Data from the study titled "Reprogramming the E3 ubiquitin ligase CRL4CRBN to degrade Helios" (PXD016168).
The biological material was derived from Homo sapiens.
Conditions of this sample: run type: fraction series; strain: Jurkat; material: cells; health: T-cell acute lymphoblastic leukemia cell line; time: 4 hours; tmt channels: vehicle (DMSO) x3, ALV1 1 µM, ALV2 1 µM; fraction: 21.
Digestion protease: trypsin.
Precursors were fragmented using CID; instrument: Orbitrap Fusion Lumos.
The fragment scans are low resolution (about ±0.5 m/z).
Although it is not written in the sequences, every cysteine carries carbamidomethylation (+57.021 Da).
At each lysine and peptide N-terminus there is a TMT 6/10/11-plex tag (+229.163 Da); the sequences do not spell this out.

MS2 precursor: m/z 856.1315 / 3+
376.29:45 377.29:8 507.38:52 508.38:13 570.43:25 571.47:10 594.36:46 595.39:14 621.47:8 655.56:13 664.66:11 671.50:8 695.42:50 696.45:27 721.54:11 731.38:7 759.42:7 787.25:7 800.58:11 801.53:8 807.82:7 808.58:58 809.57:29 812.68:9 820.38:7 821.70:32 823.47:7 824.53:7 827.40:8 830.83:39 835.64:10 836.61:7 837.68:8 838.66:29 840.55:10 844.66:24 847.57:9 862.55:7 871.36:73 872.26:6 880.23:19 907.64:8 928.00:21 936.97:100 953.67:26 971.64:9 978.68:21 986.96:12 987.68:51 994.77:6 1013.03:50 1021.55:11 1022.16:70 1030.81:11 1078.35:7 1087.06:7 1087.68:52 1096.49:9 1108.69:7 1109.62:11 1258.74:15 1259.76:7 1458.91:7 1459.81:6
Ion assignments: 376.29 is y1 +K, 507.38 is y2 +M, 594.36 is y3 +S, 695.42 is y4 +T, 808.58 is y5 +I, 907.64 is y6 +V, 994.77 is y7 +S, 1108.69 is y8 +N, 570.43 is b3 +NII, 671.50 is b4 +T, 800.58 is b5 +E, 971.64 is b7 +GN, 1258.74 is b10 +GTE, 1458.91 is b12 +SL, 787.25 is b13++ +N, 830.83 is b14++ +S, 880.23 is b15++ +V, 936.97 is b16++ +I, 986.96 is b17++ +T, 1030.81 is b18++ +S, 1096.49 is b19++ +M, 840.55 is b6-NH3, 953.67 is b7-H2O, 664.66 is b11-H2O++, 821.70 is b14-H2O++, 1021.55 is b18-H2O++, 1087.06 is b19-H2O++, 377.29 is y1 13C, 508.38 is y2 13C, 571.47 is b3 13C, 595.39 is y3 13C, 696.45 is y4 13C, 809.57 is y5 13C, 1259.76 is b10 13C, 1459.81 is b12 13C
Peptide call: NIITEGNGTESLNSVITSMK, high
PTMs: only the fixed ones | Chemical formula: C103[13C]8H190N26[15N]2O38S | Monoisotopic mass: 2565.3726 Da | Bond coverage: 13 of 19 | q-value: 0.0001 | Protein's organism: Homo sapiens | Neutral mass: 2565.373 Da | Stretches of unproven order: N1-I3, G6-N7, G8-E10, S11-L12